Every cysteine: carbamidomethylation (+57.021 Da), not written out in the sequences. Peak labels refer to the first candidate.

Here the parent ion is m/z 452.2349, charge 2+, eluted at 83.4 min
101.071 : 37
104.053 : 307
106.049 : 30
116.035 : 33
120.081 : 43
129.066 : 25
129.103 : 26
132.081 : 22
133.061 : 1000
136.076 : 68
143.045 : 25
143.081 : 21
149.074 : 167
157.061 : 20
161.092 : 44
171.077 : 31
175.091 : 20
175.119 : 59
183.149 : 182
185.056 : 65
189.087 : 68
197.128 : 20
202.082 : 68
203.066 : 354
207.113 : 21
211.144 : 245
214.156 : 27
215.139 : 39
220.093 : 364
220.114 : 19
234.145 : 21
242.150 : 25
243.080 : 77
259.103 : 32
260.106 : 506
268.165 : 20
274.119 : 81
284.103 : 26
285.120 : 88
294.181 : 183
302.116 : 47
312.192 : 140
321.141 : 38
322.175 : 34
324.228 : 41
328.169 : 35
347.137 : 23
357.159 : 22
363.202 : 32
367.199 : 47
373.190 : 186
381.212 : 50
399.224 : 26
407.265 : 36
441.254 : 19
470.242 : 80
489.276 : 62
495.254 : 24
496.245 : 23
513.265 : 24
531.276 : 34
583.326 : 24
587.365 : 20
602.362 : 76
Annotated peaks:
y1 +N: 133.06
y2 +S: 220.09
y3 +T: 321.14
y5 +PL: 531.28
b2 +MQ: 260.11
b3 +L: 373.19
b4 +P: 470.24
b5 +L: 583.33
y1-NH3: 116.04
y2-H2O: 202.08
y2-NH3: 203.07
y5-H2O: 513.27
b2-NH3: 243.08
internal TS-CO: 161.09
internal TS-H2O: 171.08
internal LP-CO: 183.15
internal TS: 189.09
internal LT-H2O: 197.13
internal LP: 211.14
internal QL-CO: 214.16
internal LT: 215.14
internal QL: 242.15
internal PLT-H2O: 294.18
internal PLT: 312.19
internal LPL: 324.23
internal PLTS: 399.22
imm Q: 101.07
imm M: 104.05
Ranked matches:
1) MQLPLTSN (high)
Modifications: none
Calculated monoisotopic mass: 902.4532 Da
Bond coverage: 6 of 7
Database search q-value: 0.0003
Cleavage: one end was not made by the enzyme
Order taken from the database: M1-Q2

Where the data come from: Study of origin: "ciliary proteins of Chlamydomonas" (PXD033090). The sample material stems from Chlamydomonas reinhardtii. Experimental condition: strain: 21gr (CC-1690, mt+); genotype: wild type; material: cilia. Cleavage enzyme: trypsin. Spectra from Q Exactive HF, fragmentation method HCD.